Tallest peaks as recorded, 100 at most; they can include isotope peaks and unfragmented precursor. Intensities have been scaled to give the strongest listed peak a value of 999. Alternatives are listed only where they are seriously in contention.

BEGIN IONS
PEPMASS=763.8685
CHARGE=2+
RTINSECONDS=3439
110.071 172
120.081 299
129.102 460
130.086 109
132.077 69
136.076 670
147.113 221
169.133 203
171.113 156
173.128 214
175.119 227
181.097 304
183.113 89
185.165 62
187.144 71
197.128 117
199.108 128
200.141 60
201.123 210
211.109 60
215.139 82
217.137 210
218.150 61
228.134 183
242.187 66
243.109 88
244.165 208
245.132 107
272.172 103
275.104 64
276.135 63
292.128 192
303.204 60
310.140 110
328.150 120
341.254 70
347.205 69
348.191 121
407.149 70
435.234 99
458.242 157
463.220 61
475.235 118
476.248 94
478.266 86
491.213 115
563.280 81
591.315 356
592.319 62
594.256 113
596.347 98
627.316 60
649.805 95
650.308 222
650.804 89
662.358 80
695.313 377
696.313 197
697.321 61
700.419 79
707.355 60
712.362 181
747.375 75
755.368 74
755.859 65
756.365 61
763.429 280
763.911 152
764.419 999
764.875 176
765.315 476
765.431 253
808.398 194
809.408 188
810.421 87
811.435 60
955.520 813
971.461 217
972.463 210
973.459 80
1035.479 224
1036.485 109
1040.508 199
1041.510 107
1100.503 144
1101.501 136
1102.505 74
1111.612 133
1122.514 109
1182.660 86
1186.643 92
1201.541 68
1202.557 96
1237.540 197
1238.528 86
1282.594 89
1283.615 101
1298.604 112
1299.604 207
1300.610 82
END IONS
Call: LMNQGSSFVMEGVK [0.90]
Formula: C65H107N17O21S2
Calculated monoisotopic mass: 1525.7269 Da
Matched intensity: 13%
Source protein: Protein sly1 homolog (A0A7M7PYG7)
Taxon: Nasonia vitripennis
Peak labels: 129.102 = y1-H2O | 120.081 = immonium F | 147.113 = y1 | 217.137 = a2 | 1040.508 = y10 | 130.086 = y1-NH3 | 1041.510 = y10 iso1 | 245.132 = b2 | 1282.594 = y12 | 563.280 = y5 | 662.358 = y6 | 755.368 = parent-NH3 2+ | 303.204 = y3
Likely also present: LNPTEYITSTAC(+57.02)R (2+), giving 175.119 = y1 | 228.134 = b2 | 695.313 = y6 | 808.398 = y7 | 971.461 = y8 | 1100.503 = y9 | 1298.604 = y11

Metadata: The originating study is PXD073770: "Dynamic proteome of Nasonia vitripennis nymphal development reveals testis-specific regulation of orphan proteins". Source organism: Nasonia vitripennis. The proteins had been digested by trypsin. Mass spectrometer used: Q Exactive HF.